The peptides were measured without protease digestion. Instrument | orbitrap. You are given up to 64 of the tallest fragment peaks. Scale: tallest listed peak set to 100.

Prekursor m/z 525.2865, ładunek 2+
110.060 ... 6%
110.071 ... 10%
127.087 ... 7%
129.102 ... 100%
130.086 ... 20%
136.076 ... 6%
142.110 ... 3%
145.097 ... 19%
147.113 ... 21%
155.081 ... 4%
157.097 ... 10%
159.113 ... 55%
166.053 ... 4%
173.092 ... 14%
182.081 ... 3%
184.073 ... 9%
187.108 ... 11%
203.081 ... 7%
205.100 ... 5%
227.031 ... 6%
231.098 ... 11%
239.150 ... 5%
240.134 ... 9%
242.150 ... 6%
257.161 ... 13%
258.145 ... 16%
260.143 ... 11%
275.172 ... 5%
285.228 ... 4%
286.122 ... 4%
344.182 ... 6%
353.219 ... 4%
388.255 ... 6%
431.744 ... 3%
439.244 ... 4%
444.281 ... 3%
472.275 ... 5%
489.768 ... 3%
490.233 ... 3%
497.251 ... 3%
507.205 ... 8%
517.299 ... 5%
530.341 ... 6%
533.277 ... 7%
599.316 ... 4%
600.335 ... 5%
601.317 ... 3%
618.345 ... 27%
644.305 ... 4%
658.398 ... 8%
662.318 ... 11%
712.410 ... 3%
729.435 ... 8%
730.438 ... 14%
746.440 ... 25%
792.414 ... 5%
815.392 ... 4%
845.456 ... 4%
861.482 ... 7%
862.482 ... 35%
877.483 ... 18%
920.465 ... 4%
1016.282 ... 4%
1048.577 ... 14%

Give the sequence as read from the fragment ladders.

Neutral mass 1048.558 Da (precursor m/z 525.2865, 2+).

y fragments, read from the C-terminus, starting with one water and one proton (19.018):
y1 147.113: +128.095 = K
y2 275.172: +128.059 = Q
y3 388.255: +113.083 = L/I
y4 517.299: +129.044 = E
y5 618.345: +101.046 = T
y6 746.440: +128.095 = K
y7 877.483: +131.043 = M
Step from the final y ion to the whole peptide (MH+): 172.08 = a gap (could be A + T, in either order)

Take a proton (1.007) as the start and read the b series from the N-terminus:
b2 173.092: +172.085 = a gap (could be A + T, in either order)
b? 533.277: +360.185 = a gap of unknown composition
b? 662.318: +129.041 = E
From the last b ion to the whole peptide (MH+, less water): 369.24 = a gap of unknown composition

Putting the steps together: <172.085>MKTELQK. This is not a full sequence. L is written for L/I.

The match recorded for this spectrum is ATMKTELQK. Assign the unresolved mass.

172.085: AT, 172.085 by calculation
The peptide's calculated mass is 1048.559 Da.

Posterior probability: 99%
Labelled peaks:
y1-H2O 129.102
y1-NH3 130.086
a2 145.097
y1 147.113
b2-H2O 155.081
b2 173.092
y2-H2O 257.161
y2-NH3 258.145
y2 275.172
b3-H2O 286.122
int TEL 344.182
y3 388.255
y7 2+ 439.244
int KTEL 472.275
y8 2+ 489.768
int MKTE 490.233
y4 517.299
b5 533.277
y5-H2O 600.335
y5-NH3 601.317
y5 618.345
b6-H2O 644.305
b6 662.318
y6 746.440
y7 877.483